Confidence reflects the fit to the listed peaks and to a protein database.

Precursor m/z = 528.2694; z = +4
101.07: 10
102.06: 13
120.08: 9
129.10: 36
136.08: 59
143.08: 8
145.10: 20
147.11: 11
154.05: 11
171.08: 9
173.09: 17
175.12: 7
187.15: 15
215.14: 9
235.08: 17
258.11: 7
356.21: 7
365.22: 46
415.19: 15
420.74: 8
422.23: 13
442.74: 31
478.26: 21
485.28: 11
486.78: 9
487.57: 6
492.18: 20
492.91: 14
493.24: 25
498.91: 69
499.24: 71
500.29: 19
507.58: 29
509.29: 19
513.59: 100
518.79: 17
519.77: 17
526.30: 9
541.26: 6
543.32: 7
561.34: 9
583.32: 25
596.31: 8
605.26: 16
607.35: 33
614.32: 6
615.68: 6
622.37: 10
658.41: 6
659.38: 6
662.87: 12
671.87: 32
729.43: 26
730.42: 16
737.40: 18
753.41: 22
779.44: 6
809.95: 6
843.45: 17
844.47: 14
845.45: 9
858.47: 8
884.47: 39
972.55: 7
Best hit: SM[+15.9949]EQIYEGAIKDPAKQGTK [firm, 99%]
PTMs: oxidation on M2; Chemical formula: C90H148N24O32S; Mass error: +3.4 ppm; Intensity explained: 39%; Organism: Acididesulfobacillus acetoxydans; Neutral mass: 2109.048 Da
Peaks accounted for:
136.08 → imm. Y
365.22 → y7²⁺
129.10 → y1-H2O
607.35 → y12²⁺
671.87 → y13²⁺
729.43 → y7
583.32 → internal PAKQGT
753.41 → y14²⁺
478.26 → y9-NH3²⁺
492.18 → b4
235.08 → b2
605.26 → b5
102.06 → imm. E
662.87 → y13-H2O²⁺
147.11 → y1
101.07 → imm. Q
171.08 → b2-CH4SO
486.78 → y9²⁺
561.34 → y5
543.32 → y10²⁺
972.55 → y9
258.11 → internal EGA
356.21 → y7-H2O²⁺
809.95 → y15²⁺
541.26 → b5-CH4SO

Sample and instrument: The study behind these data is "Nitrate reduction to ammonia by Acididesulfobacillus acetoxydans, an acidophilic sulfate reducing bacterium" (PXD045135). The specimen is from Acididesulfobacillus acetoxydans. The sample: strain: DSM 29876; material: cells; medium: anoxic basal medium with glycerol and yeast extract; time: mid-exponential phase; treatment: nitrate as electron acceptor (20 mM nitrate). Peptides were produced with trypsin as the protease. Mass spectrometer Orbitrap Exploris 480, fragmentation HCD.